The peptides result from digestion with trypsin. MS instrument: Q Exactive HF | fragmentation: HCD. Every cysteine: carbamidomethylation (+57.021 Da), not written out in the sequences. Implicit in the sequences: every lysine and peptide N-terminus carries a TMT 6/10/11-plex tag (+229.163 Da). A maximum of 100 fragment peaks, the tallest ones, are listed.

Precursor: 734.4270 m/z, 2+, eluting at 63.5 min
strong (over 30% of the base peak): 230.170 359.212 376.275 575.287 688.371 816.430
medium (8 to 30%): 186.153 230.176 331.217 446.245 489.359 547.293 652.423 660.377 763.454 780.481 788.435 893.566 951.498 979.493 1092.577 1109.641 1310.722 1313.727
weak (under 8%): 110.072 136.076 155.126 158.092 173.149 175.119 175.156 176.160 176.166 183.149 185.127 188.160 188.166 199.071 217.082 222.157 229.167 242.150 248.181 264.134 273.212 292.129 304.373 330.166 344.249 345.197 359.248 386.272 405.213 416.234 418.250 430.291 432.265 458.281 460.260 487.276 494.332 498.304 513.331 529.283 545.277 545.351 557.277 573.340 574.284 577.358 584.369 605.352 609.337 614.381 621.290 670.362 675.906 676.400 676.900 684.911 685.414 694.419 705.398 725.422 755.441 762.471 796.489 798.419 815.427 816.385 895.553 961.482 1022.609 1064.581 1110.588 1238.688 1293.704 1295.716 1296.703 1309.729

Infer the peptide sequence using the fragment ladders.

The precursor at m/z 734.4270 with charge 2+ has a neutral mass of 1466.839 Da.

y series, read from the C-terminus, starting from water plus a proton (19.018):
y1 376.275: +357.257 = K(+229.16)
y2 489.359: +113.084 = L/I
y3 652.423: +163.064 = Y
y4 780.481: +128.058 = Q
y5 893.566: +113.085 = L/I
y6 1022.609: +129.043 = E
y7 1109.641: +87.032 = S
Subtract the last y ion from the whole peptide (MH+): 358.21 = E with the terminal +229.16

The b series is read from the N-terminus and starts from a proton (1.007):
b1 359.212: +358.205 = E with the terminal +229.16
b2 446.245: +87.033 = S
b3 575.287: +129.042 = E
b4 688.371: +113.084 = L/I
b5 816.430: +128.059 = Q
b6 979.493: +163.063 = Y
b7 1092.577: +113.084 = L/I
End of the b ladder to MH+ - H2O: 357.26 = K(+229.16)

The peptide comes out as ESEIQYLK, calculated mass 1466.839 Da. The ladders do not distinguish L from I.

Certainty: 0.99
What each peak is: 136.08 -> Imm-Y | 199.07 -> internal SE-H2O | 217.08 -> internal SE | 230.17 -> intact tag | 242.15 -> internal IQ | 264.13 -> internal QY-CO | 292.13 -> internal QY | 330.17 -> internal SEI | 331.22 -> a1 | 359.21 -> b1 | 359.25 -> y1-NH3 | 376.28 -> y1 | 405.21 -> internal IQY | 418.25 -> a2 | 446.25 -> b2 | 489.36 -> y2 | 547.29 -> a3 | 557.28 -> b3-H2O | 575.29 -> b3 | 652.42 -> y3 | 660.38 -> a4 | 670.36 -> b4-H2O | 688.37 -> b4 | 725.42 -> p-H2O++ | 762.47 -> y4-H2O | 763.45 -> y4-NH3 | 780.48 -> y4 | 788.44 -> a5 | 798.42 -> b5-H2O | 816.43 -> b5 | 893.57 -> y5 | 951.50 -> a6 | 961.48 -> b6-H2O | 979.49 -> b6 | 1022.61 -> y6 | 1064.58 -> a7 | 1092.58 -> b7 | 1109.64 -> y7